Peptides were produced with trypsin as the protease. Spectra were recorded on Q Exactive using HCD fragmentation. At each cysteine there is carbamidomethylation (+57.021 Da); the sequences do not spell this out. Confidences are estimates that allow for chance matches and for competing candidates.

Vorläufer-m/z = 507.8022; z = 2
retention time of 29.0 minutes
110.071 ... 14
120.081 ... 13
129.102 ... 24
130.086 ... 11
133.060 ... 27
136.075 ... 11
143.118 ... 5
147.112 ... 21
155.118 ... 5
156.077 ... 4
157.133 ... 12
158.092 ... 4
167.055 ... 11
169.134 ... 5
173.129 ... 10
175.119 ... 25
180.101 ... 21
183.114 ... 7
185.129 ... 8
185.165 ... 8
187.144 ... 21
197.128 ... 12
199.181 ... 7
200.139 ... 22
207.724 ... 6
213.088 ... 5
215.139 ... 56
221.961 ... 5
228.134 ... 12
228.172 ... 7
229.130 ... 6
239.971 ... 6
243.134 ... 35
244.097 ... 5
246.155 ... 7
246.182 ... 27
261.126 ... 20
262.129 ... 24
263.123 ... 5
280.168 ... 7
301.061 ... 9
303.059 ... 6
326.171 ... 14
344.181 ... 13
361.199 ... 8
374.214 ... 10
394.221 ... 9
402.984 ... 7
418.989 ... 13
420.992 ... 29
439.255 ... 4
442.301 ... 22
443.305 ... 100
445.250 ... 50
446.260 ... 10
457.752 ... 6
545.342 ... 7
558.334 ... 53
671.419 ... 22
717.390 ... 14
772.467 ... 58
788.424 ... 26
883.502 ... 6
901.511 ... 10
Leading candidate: LETLIAQAR (very high)
PTMs: none | Calculated monoisotopic mass: 1013.5869 Da | Matched intensity: 36% | Bonds covered: 8 of 8 | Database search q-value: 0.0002 | Measured neutral mass: 1013.590 Da
Fragment annotation:
110.071 ... 14 ?
120.081 ... 13 ?
129.102 ... 24 ?
130.086 ... 11 ?
133.060 ... 27 ?
136.075 ... 11 ?
143.118 ... 5 ?
147.112 ... 21 ?
155.118 ... 5 ?
156.077 ... 4 ?
157.133 ... 12 ?
158.092 ... 4 y1-NH3
167.055 ... 11 ?
169.134 ... 5 ?
173.129 ... 10 ?
175.119 ... 25 y1
180.101 ... 21 ?
183.114 ... 7 ?
185.129 ... 8 ?
185.165 ... 8 ?
187.144 ... 21 ?
197.128 ... 12 ?
199.181 ... 7 ?
200.139 ... 22 ?
207.724 ... 6 ?
213.088 ... 5 ?
215.139 ... 56 a2
221.961 ... 5 ?
228.134 ... 12 ?
228.172 ... 7 ?
229.130 ... 6 y2-NH3
239.971 ... 6 ?
243.134 ... 35 b2
244.097 ... 5 ?
246.155 ... 7 y2
246.182 ... 27 ?
261.126 ... 20 ?
262.129 ... 24 ?
263.123 ... 5 ?
280.168 ... 7 ?
301.061 ... 9 ?
303.059 ... 6 ?
326.171 ... 14 b3-H2O
344.181 ... 13 b3
361.199 ... 8 ?
374.214 ... 10 y3
394.221 ... 9 ?
402.984 ... 7 ?
418.989 ... 13 ?
420.992 ... 29 ?
439.255 ... 4 b4-H2O
442.301 ... 22 ?
443.305 ... 100 ?
445.250 ... 50 y4
446.260 ... 10 ?
457.752 ... 6 ?
545.342 ... 7 ?
558.334 ... 53 y5
671.419 ... 22 y6
717.390 ... 14 ?
772.467 ... 58 y7
788.424 ... 26 ?
883.502 ... 6 y8-H2O
901.511 ... 10 y8